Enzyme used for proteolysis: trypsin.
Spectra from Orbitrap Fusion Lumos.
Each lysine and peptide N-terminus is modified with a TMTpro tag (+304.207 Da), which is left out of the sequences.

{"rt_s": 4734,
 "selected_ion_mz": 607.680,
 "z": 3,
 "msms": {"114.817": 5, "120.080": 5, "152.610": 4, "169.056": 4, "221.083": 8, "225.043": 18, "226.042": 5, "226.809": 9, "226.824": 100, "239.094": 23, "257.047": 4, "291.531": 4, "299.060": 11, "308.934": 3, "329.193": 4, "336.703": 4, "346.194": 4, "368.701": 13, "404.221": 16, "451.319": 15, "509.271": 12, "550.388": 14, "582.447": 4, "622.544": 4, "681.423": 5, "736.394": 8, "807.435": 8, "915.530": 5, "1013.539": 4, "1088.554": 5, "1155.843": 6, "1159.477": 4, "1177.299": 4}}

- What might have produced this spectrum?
  GM(+15.99)INAVSFMVK (very high)

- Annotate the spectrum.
  451.319  y1
550.388  y2
681.423  y3
915.530  y5
509.271  b2
736.394  b4
807.435  b5
120.080  imm. F

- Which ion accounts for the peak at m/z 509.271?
  m/z 509.271 = b2; the first 2 residues (GM), charge 1+.

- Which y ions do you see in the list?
  y1, y2, y3 and y5.

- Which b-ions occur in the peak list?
  b2, b4 and b5.

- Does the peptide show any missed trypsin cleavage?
  Missed sites: 0.